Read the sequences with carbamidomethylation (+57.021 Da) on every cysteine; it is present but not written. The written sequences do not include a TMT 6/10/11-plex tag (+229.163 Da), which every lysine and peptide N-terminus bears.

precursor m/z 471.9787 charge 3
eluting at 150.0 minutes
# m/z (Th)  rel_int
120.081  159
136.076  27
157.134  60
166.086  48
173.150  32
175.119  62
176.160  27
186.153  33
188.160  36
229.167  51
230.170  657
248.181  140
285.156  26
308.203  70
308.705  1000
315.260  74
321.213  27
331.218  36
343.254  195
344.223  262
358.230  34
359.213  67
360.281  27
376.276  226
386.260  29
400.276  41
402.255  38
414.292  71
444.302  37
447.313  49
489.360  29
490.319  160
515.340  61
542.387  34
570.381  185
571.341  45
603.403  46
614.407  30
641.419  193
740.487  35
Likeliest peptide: IQVAVALNK
Estimated confidence: secure
Modifications: only the fixed ones; Chemical formula: C59[13C]8H118N14[15N]2O16; Theoretical neutral mass: 1412.9121 Da; Mass error: +1.5 ppm; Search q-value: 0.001
Ion assignments: 376.276 = y1, 490.319 = y2, 603.403 = y3, 343.254 = b1, 570.381 = b3, 641.419 = b4, 740.487 = b5, 315.260 = a1, 542.387 = a3, 230.170 = intact tag

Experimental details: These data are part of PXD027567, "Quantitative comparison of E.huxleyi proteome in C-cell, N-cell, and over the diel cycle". The specimen is from Emiliania huxleyi. The digestion used trypsin. Mass spectrometer: Q Exactive HF. Fragmentation method: HCD.